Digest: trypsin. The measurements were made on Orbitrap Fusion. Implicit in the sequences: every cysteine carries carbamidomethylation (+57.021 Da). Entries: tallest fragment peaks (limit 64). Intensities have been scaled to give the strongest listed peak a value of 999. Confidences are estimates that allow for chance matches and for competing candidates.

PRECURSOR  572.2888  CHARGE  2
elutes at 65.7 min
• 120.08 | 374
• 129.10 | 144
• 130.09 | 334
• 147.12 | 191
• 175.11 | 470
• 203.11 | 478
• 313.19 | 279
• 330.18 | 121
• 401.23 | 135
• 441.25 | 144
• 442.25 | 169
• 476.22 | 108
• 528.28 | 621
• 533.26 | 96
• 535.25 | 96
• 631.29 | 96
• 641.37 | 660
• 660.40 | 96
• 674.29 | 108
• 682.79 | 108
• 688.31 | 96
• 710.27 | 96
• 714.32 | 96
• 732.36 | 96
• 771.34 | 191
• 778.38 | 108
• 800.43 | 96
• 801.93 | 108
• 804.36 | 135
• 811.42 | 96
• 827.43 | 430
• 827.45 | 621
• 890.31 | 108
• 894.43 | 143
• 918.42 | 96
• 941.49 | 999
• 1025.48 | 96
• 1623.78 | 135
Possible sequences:
- TTNWLSFFK | 99%
Molecular formula: C56H78N12O14
Precursor mass error: -11.4 ppm
Intensity explained: 57%
Cleavages seen: 5 of 8
Neutral mass: 1142.563 Da
Order not fixed by the main ion series: F7-K9
Peak labels:
• 120.08 | 374 [F immonium]
• 129.10 | 144 [y1-H2O]
• 130.09 | 334 [y1-NH3]
• 147.12 | 191 [none]
• 175.11 | 470 [a2]
• 203.11 | 478 [b2]
• 313.19 | 279 [none]
• 330.18 | 121 [none]
• 401.23 | 135 [none]
• 441.25 | 144 [y3]
• 442.25 | 169 [none]
• 476.22 | 108 [none]
• 528.28 | 621 [y4]
• 533.26 | 96 [none]
• 535.25 | 96 [none]
• 631.29 | 96 [none]
• 641.37 | 660 [y5]
• 660.40 | 96 [none]
• 674.29 | 108 [none]
• 682.79 | 108 [none]
• 688.31 | 96 [none]
• 710.27 | 96 [none]
• 714.32 | 96 [none]
• 732.36 | 96 [none]
• 771.34 | 191 [none]
• 778.38 | 108 [none]
• 800.43 | 96 [none]
• 801.93 | 108 [none]
• 804.36 | 135 [none]
• 811.42 | 96 [none]
• 827.43 | 430 [none]
• 827.45 | 621 [y6]
• 890.31 | 108 [none]
• 894.43 | 143 [none]
• 918.42 | 96 [none]
• 941.49 | 999 [y7]
• 1025.48 | 96 [none]
• 1623.78 | 135 [none]